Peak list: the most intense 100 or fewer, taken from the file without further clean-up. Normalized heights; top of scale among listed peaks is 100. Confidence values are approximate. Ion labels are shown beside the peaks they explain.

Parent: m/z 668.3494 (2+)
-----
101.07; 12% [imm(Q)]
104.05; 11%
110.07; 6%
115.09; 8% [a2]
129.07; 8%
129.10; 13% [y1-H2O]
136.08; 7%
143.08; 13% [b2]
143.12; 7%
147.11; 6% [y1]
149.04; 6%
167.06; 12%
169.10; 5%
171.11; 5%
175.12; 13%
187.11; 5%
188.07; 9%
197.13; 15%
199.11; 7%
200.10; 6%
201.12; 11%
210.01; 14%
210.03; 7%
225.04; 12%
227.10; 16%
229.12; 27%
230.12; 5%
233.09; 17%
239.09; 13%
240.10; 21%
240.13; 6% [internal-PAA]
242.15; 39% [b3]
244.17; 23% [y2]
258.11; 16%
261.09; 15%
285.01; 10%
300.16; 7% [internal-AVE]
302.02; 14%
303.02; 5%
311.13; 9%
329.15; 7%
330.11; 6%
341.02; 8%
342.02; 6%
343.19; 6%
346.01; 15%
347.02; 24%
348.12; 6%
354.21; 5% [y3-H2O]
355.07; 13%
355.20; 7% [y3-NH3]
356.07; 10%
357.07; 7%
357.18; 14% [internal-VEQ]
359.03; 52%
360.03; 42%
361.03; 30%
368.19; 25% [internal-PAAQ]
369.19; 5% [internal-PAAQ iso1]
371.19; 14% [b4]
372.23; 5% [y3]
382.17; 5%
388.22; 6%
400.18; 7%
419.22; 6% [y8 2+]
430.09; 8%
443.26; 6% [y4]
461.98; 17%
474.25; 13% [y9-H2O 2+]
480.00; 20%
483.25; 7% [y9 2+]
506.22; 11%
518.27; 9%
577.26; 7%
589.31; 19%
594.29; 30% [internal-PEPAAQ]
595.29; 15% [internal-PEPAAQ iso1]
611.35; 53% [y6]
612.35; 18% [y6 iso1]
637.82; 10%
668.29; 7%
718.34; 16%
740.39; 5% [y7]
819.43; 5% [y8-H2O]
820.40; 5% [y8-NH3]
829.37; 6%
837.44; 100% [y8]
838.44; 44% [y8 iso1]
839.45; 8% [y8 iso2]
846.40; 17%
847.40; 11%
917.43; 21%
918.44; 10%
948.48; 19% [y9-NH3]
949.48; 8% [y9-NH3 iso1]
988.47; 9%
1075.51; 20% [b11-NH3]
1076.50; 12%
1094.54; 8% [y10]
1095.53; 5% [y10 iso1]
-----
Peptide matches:
* AAVEQPEPAAQPK 99%
Modifications: none | Chemical formula: C58H94N16O20 | Calculated monoisotopic mass: 1334.6830 Da | Mass error: +0.9 ppm | Cleavages seen: 10 of 12 | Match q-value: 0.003 | Neutral mass: 1334.684 Da

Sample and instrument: Protein cleavage by trypsin. Acquired on Q Exactive HF-X.